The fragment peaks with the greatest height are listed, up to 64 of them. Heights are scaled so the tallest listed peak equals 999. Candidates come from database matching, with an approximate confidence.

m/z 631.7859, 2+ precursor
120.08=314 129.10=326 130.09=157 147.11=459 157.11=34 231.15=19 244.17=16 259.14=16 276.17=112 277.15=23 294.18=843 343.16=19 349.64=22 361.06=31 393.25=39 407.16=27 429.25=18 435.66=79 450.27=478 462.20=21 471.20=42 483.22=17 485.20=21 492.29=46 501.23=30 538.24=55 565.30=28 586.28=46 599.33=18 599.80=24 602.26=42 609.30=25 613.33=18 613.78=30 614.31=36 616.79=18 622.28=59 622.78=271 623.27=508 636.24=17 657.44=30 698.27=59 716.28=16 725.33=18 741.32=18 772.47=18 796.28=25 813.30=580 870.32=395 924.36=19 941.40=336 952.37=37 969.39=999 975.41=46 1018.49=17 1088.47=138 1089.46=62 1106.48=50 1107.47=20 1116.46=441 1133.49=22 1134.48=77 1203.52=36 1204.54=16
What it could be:
1. RMSYC[Carbamidomethyl]DGVFK (confidence 99%)
PTMs: carbamidomethylation on C5; Molecular formula: C54H83N15O16S2; Calculated monoisotopic mass: 1261.5584 Da; Explained intensity: 86%; Bond coverage: 6 of 9
Matched peaks: 120.08: F immonium, 129.10: y1-H2O, 130.09: y1-NH3, 147.11: y1, 276.17: y2-H2O, 277.15: y2-NH3, 294.18: y2, 349.64: b5^2+, 393.25: y3, 407.16: b6^2+, 435.66: b7^2+, 450.27: y4, 485.20: b8^2+, 538.24: b4, 565.30: y5, 622.78: prec-H2O^2+, 623.27: prec-NH3^2+, 698.27: b5, 725.33: y6, 796.28: b6-NH3, 813.30: b6, 870.32: b7, 941.40: a8, 952.37: b8-NH3, 969.39: b8, 1088.47: a9, 1116.46: b9

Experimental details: Experimental condition: run type: standard. Frag. method: HCD. The peptides are synthetic standards.